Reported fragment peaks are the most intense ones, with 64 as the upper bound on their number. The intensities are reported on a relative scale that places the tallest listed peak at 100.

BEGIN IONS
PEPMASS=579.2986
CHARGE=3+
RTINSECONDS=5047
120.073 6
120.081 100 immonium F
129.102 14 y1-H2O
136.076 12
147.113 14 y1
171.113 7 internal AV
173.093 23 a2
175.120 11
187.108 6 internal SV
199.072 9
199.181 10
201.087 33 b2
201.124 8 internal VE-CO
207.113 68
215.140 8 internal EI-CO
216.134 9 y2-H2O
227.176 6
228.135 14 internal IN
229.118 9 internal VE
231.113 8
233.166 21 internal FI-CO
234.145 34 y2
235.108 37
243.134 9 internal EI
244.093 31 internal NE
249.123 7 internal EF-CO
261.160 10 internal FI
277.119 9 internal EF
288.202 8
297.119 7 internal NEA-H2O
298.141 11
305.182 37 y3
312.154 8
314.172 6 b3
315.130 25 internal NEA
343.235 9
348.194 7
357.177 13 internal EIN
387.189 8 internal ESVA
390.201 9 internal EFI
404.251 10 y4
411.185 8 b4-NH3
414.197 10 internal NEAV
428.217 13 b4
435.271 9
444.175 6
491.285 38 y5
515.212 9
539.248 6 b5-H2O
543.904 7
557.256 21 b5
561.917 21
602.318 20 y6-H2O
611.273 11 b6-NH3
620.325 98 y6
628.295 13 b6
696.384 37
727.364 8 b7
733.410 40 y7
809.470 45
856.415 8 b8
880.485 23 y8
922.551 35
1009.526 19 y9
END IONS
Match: AEINEAVEFIESVASK
Estimated confidence: 99%
Elemental formula: C76H122N18O28
Intensity explained: 68%
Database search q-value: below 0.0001

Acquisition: The protease here was trypsin. Precursor fragmentation: HCD.